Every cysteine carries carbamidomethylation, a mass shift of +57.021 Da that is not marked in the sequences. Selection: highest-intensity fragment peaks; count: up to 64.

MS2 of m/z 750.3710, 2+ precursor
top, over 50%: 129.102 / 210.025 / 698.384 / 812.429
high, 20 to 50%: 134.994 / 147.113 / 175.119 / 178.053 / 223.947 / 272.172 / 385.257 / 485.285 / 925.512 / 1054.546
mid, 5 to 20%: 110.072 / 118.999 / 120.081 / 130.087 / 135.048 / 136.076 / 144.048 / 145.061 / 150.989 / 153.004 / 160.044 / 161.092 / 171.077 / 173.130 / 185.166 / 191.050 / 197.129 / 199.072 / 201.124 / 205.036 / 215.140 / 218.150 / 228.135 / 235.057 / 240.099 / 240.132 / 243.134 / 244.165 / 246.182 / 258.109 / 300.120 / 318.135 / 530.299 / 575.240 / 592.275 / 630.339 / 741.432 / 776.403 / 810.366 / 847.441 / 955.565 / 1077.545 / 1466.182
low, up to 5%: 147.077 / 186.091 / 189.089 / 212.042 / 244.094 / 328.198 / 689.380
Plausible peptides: {"TSEQELNPTDLPR": "99%"}
Modifications: none | Precursor error: +0.7 ppm | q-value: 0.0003 | From protein: DUB-associated factor 1 (DUF1, Q99247) | Position in protein: 1008-1020 | Order taken from the database: T1-S2, P8-D10
Assignments: 161.092 -> a2, 171.077 -> b2-18, 175.119 -> y1, 189.089 -> b2, 272.172 -> y2, 300.120 -> b3-18, 318.135 -> b3, 385.257 -> y3, 575.240 -> b5, 698.384 -> y6, 812.429 -> y7, 925.512 -> y8, 1054.546 -> y9

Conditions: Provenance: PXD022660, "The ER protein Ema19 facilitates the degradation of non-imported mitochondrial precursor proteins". The study's record names Chlamydomonas reinhardtii and Saccharomyces cerevisiae. The study asks how the ER membrane protein Ema19 affects the fate of mitochondrial precursor proteins that fail to be imported in yeast. Sample details: material: cell lysate; medium: full medium with 2% glucose; extract: GFP-Trap co-immunoprecipitation, on-bead tryptic digest. The sample was digested using trypsin. Instrument used: Q Exactive HF. Charge deconvolution was applied to those fragments whose charge was readable.